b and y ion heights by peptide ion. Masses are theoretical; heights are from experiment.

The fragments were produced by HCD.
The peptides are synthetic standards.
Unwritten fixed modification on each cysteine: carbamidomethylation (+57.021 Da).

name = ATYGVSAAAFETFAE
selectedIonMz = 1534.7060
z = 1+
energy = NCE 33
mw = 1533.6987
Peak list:
mz:393.177 y:999 ann:b4
mz:721.352 y:869 ann:b8
mz:650.314 y:697 ann:b7
mz:492.245 y:600 ann:b5
mz:579.277 y:387 ann:b6
//

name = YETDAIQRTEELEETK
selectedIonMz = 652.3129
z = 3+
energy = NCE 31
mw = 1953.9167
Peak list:
mz:831.913 y:999 ann:y14^2+
mz:896.434 y:312 ann:y15^2+
mz:147.113 y:270 ann:y1
mz:723.875 y:226 ann:y12^2+
mz:293.113 y:179 ann:b2
mz:781.389 y:165 ann:y13^2+
mz:248.160 y:124 ann:y2
mz:567.786 y:94 ann:y9^2+
mz:506.246 y:71 ann:y4
mz:688.357 y:56 ann:y11^2+
//

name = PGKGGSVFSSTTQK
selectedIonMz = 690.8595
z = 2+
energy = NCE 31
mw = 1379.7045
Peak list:
mz:1098.543 y:999 ann:y11
mz:613.822 y:719 ann:y12^2+
mz:642.333 y:641 ann:y13^2+
mz:283.176 y:625 ann:b3
mz:798.399 y:482 ann:y7
mz:651.331 y:383 ann:y6
mz:583.320 y:277 ann:b7
mz:1041.521 y:263 ann:y10
mz:147.113 y:239 ann:y1
mz:897.468 y:217 ann:y8
mz:376.219 y:210 ann:y3
mz:730.388 y:186 ann:b8
mz:340.198 y:179 ann:b4
mz:564.299 y:154 ann:y5
mz:275.171 y:152 ann:y2
mz:984.500 y:139 ann:y9
mz:1283.659 y:138 ann:y13
mz:477.267 y:131 ann:y4
mz:484.251 y:130 ann:b6
mz:1234.606 y:128 ann:b13
mz:155.081 y:124 ann:b2
mz:1106.548 y:114 ann:b12
mz:817.420 y:101 ann:b9
mz:617.807 y:88 ann:b13^2+
mz:397.219 y:79 ann:b5
mz:1005.500 y:73 ann:b11
mz:904.452 y:68 ann:b10
mz:1226.638 y:58 ann:y12
mz:409.214 y:19 ann:b9^2+
//

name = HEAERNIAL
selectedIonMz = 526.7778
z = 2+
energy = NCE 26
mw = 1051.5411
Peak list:
mz:461.230 y:999 ann:b8^2+
mz:786.447 y:688 ann:y7
mz:915.489 y:518 ann:y8
mz:267.109 y:487 ann:b2
mz:425.712 y:472 ann:b7^2+
mz:715.410 y:74 ann:y6
mz:369.170 y:71 ann:b6^2+
mz:203.139 y:57 ann:y2
mz:850.417 y:54 ann:b7
mz:586.367 y:49 ann:y5
mz:132.102 y:36 ann:y1
mz:921.454 y:34 ann:b8
mz:338.146 y:31 ann:b3
mz:467.188 y:26 ann:b4
mz:737.333 y:22 ann:b6
mz:623.290 y:15 ann:b5
mz:316.223 y:4 ann:y3
mz:312.148 y:3 ann:b5^2+
//

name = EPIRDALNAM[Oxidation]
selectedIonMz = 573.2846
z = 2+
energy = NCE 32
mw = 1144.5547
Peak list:
mz:166.053 y:999 ann:y1
mz:237.090 y:507 ann:y2
mz:909.479 y:330 ann:b8
mz:795.436 y:205 ann:b7
mz:980.516 y:187 ann:b9
mz:351.133 y:85 ann:y3
mz:682.352 y:63 ann:b6
mz:806.383 y:40 ann:y7
mz:611.315 y:40 ann:b5
mz:496.288 y:27 ann:b4
mz:919.467 y:21 ann:y8
mz:455.243 y:11 ann:b8^2+
mz:227.103 y:11 ann:b2
mz:464.217 y:7 ann:y4
//

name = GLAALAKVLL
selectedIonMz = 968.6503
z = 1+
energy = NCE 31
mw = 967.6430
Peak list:
mz:724.472 y:999 ann:b8
mz:313.187 y:396 ann:b4
mz:497.308 y:381 ann:b6
mz:426.271 y:360 ann:b5
mz:837.556 y:356 ann:b9
mz:242.150 y:166 ann:b3
mz:472.349 y:152 ann:y4
mz:625.403 y:118 ann:b7
mz:543.386 y:102 ann:y5
//

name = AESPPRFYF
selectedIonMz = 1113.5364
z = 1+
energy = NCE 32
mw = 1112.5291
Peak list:
mz:913.457 y:999 ann:y7
mz:826.425 y:259 ann:y6
mz:638.326 y:175 ann:b6
mz:729.372 y:56 ann:y5
mz:288.119 y:52 ann:b3
//

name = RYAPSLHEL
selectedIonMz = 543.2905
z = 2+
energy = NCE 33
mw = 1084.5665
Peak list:
mz:688.378 y:999 ann:b6
mz:413.222 y:403 ann:b7^2+
mz:477.743 y:288 ann:b8^2+
mz:575.294 y:133 ann:b5
mz:398.203 y:126 ann:y3
mz:825.437 y:113 ann:b7
mz:391.209 y:37 ann:b3
mz:695.372 y:19 ann:y6
mz:132.102 y:16 ann:y1
mz:261.145 y:12 ann:y2
mz:766.409 y:9 ann:y7
mz:511.287 y:8 ann:y4
mz:488.262 y:7 ann:b4
mz:320.172 y:6 ann:b2
mz:929.473 y:5 ann:y8
mz:598.320 y:5 ann:y5
mz:954.479 y:4 ann:b8
mz:288.150 y:3 ann:b5^2+
//

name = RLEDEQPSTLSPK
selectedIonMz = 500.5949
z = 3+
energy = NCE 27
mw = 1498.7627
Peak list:
mz:729.414 y:999 ann:y7
mz:643.305 y:635 ann:b5
mz:365.211 y:568 ann:y7^2+
mz:771.363 y:438 ann:b6
mz:514.262 y:437 ann:b4
mz:632.361 y:193 ann:y6
mz:399.235 y:191 ann:b3
mz:545.329 y:138 ann:y5
mz:331.198 y:117 ann:y3
mz:244.166 y:105 ann:y2
mz:270.192 y:83 ann:b2
mz:322.156 y:82 ann:b5^2+
mz:444.282 y:58 ann:y4
mz:386.185 y:26 ann:b6^2+
mz:147.113 y:18 ann:y1
mz:857.473 y:8 ann:y8
mz:273.168 y:6 ann:y5^2+
mz:257.635 y:6 ann:b4^2+
mz:478.228 y:4 ann:b8^2+
mz:434.712 y:4 ann:b7^2+
mz:429.240 y:3 ann:y8^2+
mz:1056.496 y:3 ann:b9
mz:628.810 y:2 ann:b11^2+
//

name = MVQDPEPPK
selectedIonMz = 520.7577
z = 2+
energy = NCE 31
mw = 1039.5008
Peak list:
mz:341.218 y:999 ann:y3
mz:810.399 y:644 ann:y7
mz:567.314 y:605 ann:y5
mz:682.341 y:281 ann:y6
mz:231.116 y:248 ann:b2
mz:909.468 y:167 ann:y8
mz:244.166 y:108 ann:y2
mz:147.113 y:70 ann:y1
mz:284.160 y:67 ann:y5^2+
mz:359.175 y:62 ann:b3
mz:474.202 y:56 ann:b4
mz:405.703 y:38 ann:y7^2+
mz:455.237 y:25 ann:y8^2+
mz:700.297 y:23 ann:b6
mz:470.261 y:17 ann:y4
mz:571.254 y:6 ann:b5
//

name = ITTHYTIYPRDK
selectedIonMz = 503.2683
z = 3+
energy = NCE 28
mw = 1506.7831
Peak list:
mz:697.857 y:999 ann:y11^2+
mz:515.294 y:711 ann:y4
mz:647.333 y:575 ann:y10^2+
mz:678.357 y:346 ann:y5
mz:596.809 y:288 ann:y9^2+
mz:717.357 y:178 ann:b6
mz:1055.552 y:170 ann:y8
mz:892.489 y:165 ann:y7
mz:830.441 y:159 ann:b7
mz:215.139 y:129 ann:b2
mz:791.441 y:118 ann:y6
mz:339.682 y:96 ann:y5^2+
mz:258.150 y:94 ann:y4^2+
mz:681.346 y:87 ann:b11^2+
mz:147.113 y:73 ann:y1
mz:497.256 y:72 ann:b8^2+
mz:616.309 y:72 ann:b5
mz:528.280 y:56 ann:y8^2+
mz:359.182 y:45 ann:b6^2+
mz:993.504 y:16 ann:b8
mz:453.246 y:15 ann:b4
mz:396.224 y:13 ann:y6^2+
//

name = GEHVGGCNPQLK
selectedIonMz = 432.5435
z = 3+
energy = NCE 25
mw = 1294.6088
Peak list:
mz:485.308 y:999 ann:y4
mz:243.158 y:275 ann:y4^2+
mz:697.272 y:228 ann:b7
mz:599.351 y:195 ann:y5
mz:537.242 y:177 ann:b6
mz:811.315 y:107 ann:b8
mz:324.130 y:102 ann:b3
mz:260.197 y:88 ann:y2
mz:423.199 y:86 ann:b4
mz:349.140 y:84 ann:b7^2+
mz:147.113 y:74 ann:y1
mz:480.220 y:58 ann:b5
mz:406.161 y:55 ann:b8^2+
mz:388.255 y:49 ann:y3
mz:555.280 y:47 ann:y10^2+
mz:300.179 y:26 ann:y5^2+
mz:269.124 y:22 ann:b6^2+
mz:380.195 y:18 ann:y6^2+
mz:518.717 y:17 ann:b10^2+
mz:187.071 y:13 ann:b2
mz:454.688 y:11 ann:b9^2+
mz:575.259 y:10 ann:b11^2+
mz:759.382 y:8 ann:y6
mz:1036.427 y:8 ann:b10
mz:873.425 y:5 ann:y8
mz:212.103 y:4 ann:b4^2+
//

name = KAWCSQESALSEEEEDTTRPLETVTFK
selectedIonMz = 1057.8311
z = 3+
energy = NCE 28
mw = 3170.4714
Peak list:
mz:1313.622 y:999 ann:y23^2+
mz:294.181 y:977 ann:y2
mz:395.229 y:967 ann:y3
mz:147.113 y:722 ann:y1
mz:1141.555 y:721 ann:y20^2+
mz:1206.077 y:697 ann:y21^2+
mz:1005.979 y:664 ann:y17^2+
mz:1062.521 y:610 ann:y18^2+
mz:1393.637 y:595 ann:y24^2+
mz:934.524 y:502 ann:y8
mz:1048.452 y:465 ann:b9
mz:1289.074 y:442 ann:b22^2+
mz:1389.132 y:433 ann:b24^2+
mz:386.219 y:413 ann:b3
mz:1098.039 y:372 ann:y19^2+
mz:1270.106 y:357 ann:y22^2+
mz:1161.536 y:353 ann:b10
mz:890.383 y:330 ann:b7
mz:1439.656 y:328 ann:b25^2+
mz:1119.484 y:313 ann:b19^2+
mz:1486.677 y:303 ann:y25^2+
mz:646.864 y:300 ann:y11^2+
mz:1522.195 y:290 ann:y26^2+
mz:595.345 y:240 ann:y5
mz:977.415 y:238 ann:b8
mz:546.249 y:225 ann:b4
mz:1339.598 y:215 ann:b23^2+
mz:1248.568 y:194 ann:b11
mz:704.378 y:193 ann:y12^2+
mz:724.388 y:192 ann:y6
mz:1292.721 y:189 ann:y11
mz:494.297 y:187 ann:y4
mz:761.340 y:182 ann:b6
mz:753.830 y:170 ann:b13^2+
mz:768.899 y:157 ann:y13^2+
mz:200.139 y:156 ann:b2
mz:897.941 y:142 ann:y15^2+
mz:833.420 y:138 ann:y14^2+
mz:633.281 y:128 ann:b5
mz:1923.918 y:121 ann:y16
mz:1407.748 y:119 ann:y12
//

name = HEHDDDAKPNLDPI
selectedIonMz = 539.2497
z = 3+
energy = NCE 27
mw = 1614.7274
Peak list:
mz:694.297 y:999 ann:b12^2+
mz:229.155 y:786 ann:y2
mz:948.381 y:107 ann:b8
mz:267.109 y:107 ann:b2
mz:636.784 y:104 ann:b11^2+
mz:820.286 y:74 ann:b7
mz:749.249 y:69 ann:b6
mz:742.824 y:39 ann:b13^2+
mz:375.128 y:33 ann:b6^2+
mz:519.195 y:32 ann:b4
mz:344.182 y:31 ann:y3
mz:580.242 y:27 ann:b10^2+
mz:634.222 y:26 ann:b5
mz:317.614 y:24 ann:b5^2+
mz:404.168 y:23 ann:b3
mz:132.102 y:21 ann:y1
mz:523.220 y:19 ann:b9^2+
mz:410.646 y:15 ann:b7^2+
mz:260.101 y:13 ann:b4^2+
//